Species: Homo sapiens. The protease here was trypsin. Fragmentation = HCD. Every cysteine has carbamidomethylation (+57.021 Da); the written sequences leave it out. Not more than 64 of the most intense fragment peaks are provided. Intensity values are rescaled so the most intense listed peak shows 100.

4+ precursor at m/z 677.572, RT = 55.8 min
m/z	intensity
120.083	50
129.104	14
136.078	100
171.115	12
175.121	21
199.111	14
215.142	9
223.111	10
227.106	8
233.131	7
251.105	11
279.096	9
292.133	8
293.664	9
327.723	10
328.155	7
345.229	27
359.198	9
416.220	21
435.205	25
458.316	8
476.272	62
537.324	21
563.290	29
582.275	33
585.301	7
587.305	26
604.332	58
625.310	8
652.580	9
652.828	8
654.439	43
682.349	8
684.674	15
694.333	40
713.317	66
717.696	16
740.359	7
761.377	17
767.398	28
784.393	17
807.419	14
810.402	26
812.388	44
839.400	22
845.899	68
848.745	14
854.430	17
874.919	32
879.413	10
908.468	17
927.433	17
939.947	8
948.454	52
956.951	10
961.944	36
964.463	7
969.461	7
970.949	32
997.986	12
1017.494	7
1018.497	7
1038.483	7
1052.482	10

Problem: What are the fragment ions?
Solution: 175.12 is y1+ +R; 345.23 is y3+ +AV; 476.27 is y4+ +M; 604.33 is y5+ +Q; 767.40 is y6+ +Y; 854.43 is y7+ +S; 1017.49 is y8+ +Y; 839.40 is y13++; 874.92 is y14++ +A; 948.45 is y15++ +F; 997.99 is y16++ +V; 435.21 is b3+ +RYD; 582.28 is b4+ +F; 713.32 is b5+ +M; 812.39 is b6+ +V; 845.90 is b13++; 927.43 is b14++ +Y; 970.95 is b15++ +S; 1052.48 is b16++ +Y; 587.31 is y5-NH3+; 939.95 is y15-NH3++; 961.94 is b15-H2O++; 784.39 is a6+; 171.12 is int(AV); 199.11 is int(EP-CO); 223.11 is int(YS-CO); 227.11 is int(EP); 251.11 is int(YS); 292.13 is int(YQ); 120.08 is imm(F); 136.08 is imm(Y); 1018.50 is y8+ iso1

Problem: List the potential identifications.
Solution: RYDFMVFAYREPDYSYQMAVR
Certainty: very high, 99%

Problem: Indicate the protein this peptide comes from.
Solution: Zona pellucida-binding protein 2 (ZPBP2, Q6X784), residues 129 to 149.

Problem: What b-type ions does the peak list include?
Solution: b3, b4, b5, b6, b13, b14, b15 and b16.

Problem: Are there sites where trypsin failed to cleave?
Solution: No cut occurred after R1 and R10, so the count is 2.

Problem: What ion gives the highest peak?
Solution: At m/z 136.078: imm(Y), corresponding to the immonium ion of tyrosine.